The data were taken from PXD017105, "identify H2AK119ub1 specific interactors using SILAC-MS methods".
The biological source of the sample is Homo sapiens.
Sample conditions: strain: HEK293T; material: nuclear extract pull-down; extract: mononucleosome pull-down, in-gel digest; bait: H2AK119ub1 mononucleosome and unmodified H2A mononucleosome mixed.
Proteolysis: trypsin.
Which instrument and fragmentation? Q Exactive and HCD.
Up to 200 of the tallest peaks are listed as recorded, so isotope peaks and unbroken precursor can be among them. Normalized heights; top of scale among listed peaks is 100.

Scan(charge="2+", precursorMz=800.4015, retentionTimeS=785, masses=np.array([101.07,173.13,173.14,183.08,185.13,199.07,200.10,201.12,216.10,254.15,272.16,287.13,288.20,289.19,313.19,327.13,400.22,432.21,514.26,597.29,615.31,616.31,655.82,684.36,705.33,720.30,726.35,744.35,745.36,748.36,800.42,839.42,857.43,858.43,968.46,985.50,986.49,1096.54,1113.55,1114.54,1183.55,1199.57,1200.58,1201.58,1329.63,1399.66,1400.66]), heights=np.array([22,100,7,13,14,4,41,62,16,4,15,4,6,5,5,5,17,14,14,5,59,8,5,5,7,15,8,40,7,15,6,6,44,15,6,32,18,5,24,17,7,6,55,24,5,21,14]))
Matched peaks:
immonium Q 101.07
a2 173.13
y1 185.13
int(AQ) 200.10
b2 201.12
int(QS) 216.10
b3-H2O 254.15
b3 272.16
int(AQS) 287.13
y2 313.19
b4 400.22
y4 514.26
b6-H2O 597.29
b6 615.31
b6 13C 616.31
y11-H2O²⁺ 655.82
y6 744.35
y6 13C 745.36
b8-NH3 839.42
y7 857.43
y7 13C 858.43
b9-NH3 968.46
b9 985.50
b9 13C 986.49
y9-NH3 1096.54
y9 1113.55
b11-NH3 1183.55
b11 1200.58
b11 13C 1201.58
ID: TVAQSQQLETNSQR[Label:13C(6)15N(4)]
Assignment confidence: 99%
Next best: nothing close
Molecular formula: C57[13C]6H108N18[15N]4O26
Calculated mass: 1598.7888 Da
Intensity explained: 80%
Backbone bonds with an ion: 12 of 13
Neutral mass: 1598.788 Da